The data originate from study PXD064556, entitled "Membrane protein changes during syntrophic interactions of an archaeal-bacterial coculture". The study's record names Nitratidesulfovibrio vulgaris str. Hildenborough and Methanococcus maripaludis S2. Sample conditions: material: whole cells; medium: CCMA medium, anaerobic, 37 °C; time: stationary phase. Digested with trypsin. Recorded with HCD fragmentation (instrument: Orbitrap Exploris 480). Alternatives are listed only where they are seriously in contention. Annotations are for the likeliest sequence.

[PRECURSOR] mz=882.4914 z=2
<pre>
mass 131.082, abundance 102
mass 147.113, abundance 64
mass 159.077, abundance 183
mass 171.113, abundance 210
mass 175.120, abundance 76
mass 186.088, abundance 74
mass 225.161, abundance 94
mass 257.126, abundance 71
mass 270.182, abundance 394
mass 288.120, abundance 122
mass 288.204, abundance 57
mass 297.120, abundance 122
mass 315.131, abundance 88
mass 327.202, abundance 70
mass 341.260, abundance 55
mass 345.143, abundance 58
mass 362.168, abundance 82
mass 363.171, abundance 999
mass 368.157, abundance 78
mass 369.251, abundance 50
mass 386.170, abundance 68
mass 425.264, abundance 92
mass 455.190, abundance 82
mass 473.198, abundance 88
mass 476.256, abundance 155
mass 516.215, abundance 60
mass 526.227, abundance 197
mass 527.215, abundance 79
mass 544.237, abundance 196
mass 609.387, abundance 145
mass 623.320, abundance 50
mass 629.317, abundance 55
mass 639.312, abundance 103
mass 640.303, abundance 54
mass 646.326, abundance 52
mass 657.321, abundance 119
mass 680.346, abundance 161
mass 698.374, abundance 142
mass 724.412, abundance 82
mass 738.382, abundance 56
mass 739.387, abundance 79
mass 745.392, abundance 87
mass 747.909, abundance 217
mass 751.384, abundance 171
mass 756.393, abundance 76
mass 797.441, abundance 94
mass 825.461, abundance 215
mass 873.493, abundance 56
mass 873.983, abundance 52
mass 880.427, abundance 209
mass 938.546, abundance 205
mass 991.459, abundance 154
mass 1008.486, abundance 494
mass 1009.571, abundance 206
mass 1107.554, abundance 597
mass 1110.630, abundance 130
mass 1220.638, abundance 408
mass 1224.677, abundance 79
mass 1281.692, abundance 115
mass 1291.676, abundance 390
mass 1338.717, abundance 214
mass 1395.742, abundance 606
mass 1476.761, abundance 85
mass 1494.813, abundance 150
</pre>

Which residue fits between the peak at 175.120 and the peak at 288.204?
The residue matching the gap of 113.084 is leucine or isoleucine (L/I), residue mass 113.084.

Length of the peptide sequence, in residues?
18 amino acid residues.

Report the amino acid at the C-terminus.
That is arginine (R).

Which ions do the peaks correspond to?
- 171.11: b(2)
- 175.12: y(1)
- 270.18: b(3)
- 288.12: int. TDA
- 288.20: y(2)
- 327.20: int. AVVG
- 369.25: b(4)
- 425.26: y(3)
- 609.39: y(5)
- 698.37: y(14)^2+
- 724.41: y(6)
- 738.38: b(9)-17
- 739.39: y(15)-17^2+
- 747.91: y(15)^2+
- 797.44: y(16)^2+
- 825.46: y(7)
- 873.49: precursor-18^2+
- 873.98: precursor-17^2+
- 938.55: y(8)
- 1110.63: y(10)
- 1224.68: y(11)
- 1281.69: y(12)
- 1338.72: y(13)
- 1395.74: y(14)
- 1494.81: y(15)

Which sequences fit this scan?
VAVVGGGNTALTDALHLR [probable]

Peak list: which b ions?
b2, b3 and b4.

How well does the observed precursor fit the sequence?
Calc. m/z 882.4918, error -0.4 ppm.